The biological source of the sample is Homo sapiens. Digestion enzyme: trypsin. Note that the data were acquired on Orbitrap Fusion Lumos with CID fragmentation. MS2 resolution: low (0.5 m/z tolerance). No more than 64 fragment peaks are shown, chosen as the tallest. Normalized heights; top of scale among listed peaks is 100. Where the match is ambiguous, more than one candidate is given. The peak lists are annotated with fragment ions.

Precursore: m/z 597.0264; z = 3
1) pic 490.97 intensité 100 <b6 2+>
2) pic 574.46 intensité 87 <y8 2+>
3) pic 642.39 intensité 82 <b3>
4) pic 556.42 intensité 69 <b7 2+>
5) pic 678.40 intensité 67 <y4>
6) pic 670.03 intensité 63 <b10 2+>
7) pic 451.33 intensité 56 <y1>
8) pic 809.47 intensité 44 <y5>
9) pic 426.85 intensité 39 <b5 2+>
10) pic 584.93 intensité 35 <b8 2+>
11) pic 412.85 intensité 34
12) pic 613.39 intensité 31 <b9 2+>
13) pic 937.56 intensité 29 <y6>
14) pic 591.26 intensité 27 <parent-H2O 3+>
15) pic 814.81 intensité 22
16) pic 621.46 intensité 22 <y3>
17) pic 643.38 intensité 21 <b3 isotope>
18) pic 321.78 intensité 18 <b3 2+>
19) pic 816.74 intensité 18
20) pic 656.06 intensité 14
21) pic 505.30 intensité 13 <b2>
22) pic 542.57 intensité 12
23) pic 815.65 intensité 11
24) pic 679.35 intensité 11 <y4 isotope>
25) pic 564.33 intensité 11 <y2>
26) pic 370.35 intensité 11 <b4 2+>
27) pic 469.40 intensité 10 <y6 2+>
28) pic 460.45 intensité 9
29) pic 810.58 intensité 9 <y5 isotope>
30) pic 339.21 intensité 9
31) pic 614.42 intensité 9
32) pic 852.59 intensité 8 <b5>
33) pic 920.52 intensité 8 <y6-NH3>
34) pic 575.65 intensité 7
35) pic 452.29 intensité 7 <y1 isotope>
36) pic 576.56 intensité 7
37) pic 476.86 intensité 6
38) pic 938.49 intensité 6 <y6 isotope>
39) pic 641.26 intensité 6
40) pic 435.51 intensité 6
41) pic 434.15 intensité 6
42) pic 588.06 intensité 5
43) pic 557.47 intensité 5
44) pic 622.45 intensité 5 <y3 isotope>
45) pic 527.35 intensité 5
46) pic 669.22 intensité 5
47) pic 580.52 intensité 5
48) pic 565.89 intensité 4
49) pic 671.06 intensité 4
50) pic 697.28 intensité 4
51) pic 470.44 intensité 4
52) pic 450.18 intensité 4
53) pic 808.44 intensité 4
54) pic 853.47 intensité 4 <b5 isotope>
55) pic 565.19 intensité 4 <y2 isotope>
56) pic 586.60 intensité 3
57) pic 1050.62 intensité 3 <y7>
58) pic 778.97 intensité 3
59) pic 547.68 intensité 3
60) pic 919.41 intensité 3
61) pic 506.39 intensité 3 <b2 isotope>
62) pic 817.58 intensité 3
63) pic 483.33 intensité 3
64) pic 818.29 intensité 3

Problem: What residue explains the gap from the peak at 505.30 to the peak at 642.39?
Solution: The separation is 137.09, consistent with histidine (H) at residue mass 137.06.

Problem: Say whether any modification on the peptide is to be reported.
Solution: Yes, it carries a TMTpro tag on the N-terminus and a TMTpro tag on K11.

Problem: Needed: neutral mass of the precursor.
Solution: 1788.057 Da, found by subtracting 1.00728 from the m/z and multiplying the difference by 3.

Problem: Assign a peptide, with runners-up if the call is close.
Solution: (+304.21)-SLHPLQMGGLK(+304.21) (very strong)